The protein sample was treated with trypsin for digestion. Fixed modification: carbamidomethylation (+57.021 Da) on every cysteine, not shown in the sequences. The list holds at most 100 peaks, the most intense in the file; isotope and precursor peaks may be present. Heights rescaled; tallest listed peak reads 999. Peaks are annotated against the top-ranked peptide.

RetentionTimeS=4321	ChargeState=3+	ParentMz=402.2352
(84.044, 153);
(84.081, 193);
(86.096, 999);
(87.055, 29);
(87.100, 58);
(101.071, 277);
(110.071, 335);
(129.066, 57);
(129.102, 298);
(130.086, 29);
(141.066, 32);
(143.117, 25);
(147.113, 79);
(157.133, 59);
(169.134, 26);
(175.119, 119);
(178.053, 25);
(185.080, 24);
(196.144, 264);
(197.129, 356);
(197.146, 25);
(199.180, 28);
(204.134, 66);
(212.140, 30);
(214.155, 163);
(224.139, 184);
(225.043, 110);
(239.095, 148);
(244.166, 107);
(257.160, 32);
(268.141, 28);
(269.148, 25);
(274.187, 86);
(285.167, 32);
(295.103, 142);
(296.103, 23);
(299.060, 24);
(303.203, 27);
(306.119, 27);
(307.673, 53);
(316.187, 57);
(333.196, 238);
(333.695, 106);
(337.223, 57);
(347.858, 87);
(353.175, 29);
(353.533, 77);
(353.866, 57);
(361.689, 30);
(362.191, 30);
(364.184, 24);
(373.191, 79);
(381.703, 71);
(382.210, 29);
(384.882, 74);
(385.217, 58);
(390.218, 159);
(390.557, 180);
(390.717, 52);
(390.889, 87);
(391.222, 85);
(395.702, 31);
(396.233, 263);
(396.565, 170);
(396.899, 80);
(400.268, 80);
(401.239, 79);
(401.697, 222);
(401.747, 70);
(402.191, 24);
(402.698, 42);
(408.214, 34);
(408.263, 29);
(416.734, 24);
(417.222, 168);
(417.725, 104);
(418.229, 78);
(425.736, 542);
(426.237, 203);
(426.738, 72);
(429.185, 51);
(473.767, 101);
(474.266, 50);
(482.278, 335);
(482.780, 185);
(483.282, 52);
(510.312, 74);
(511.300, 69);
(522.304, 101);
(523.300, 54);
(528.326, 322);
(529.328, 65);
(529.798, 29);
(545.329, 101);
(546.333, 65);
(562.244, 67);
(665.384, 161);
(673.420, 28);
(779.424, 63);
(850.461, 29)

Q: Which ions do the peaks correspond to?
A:
ion	m/z
y(1)+	147.113
y(2)+	244.166
y(3)+	400.268
y(4)+	528.326
y(5)+	665.384
y(5)++	333.196
y(6)+	779.424
y(6)++	390.218
y(7)+	850.461
y(7)++	425.736
y(8)++	482.278
b(9)++	529.798
y(1)-H2O+	129.102
y(1)-NH3+	130.086
y(4)-H2O+	510.312
y(4)-NH3+	511.300
y(6)-NH3++	381.703
y(7)-NH3++	417.222
y(8)-NH3++	473.767
b(2)-H2O+	224.139
b(3)-H2O+	337.223
b(4)-H2O+	408.263
b(5)-H2O+	522.304
a(1)+	101.071
a(2)+	214.155
precursor-H2O+++	396.233
internal QR	285.167
imm Q-NH3	84.044
imm K-NH3	84.081
imm L/I	86.096
imm N	87.055
imm H	110.071
imm L/I isotope	87.100
y(5)++ isotope	333.695
y(6)++ isotope	390.717
precursor-H2O+++ isotope	396.565
precursor-H2O+++ 2nd isotope	396.899
y(7)-NH3++ isotope	417.725
y(7)-NH3++ 2nd isotope	418.229
y(7)++ isotope	426.237
y(7)++ 2nd isotope	426.738
y(8)-NH3++ isotope	474.266
y(8)++ isotope	482.780
y(8)++ 2nd isotope	483.282
y(4)+ isotope	529.328

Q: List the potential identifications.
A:
1. QLIANHQRPK (prob. 99%)

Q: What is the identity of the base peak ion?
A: m/z 86.096 = imm L/I; the immonium ion of leucine or isoleucine.

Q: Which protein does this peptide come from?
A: Potassium channel protein (EGV97_02945, A0A1V3A3V3, Helicobacter pylori), residues 362 to 371; it is shared, with other genes numbering 7.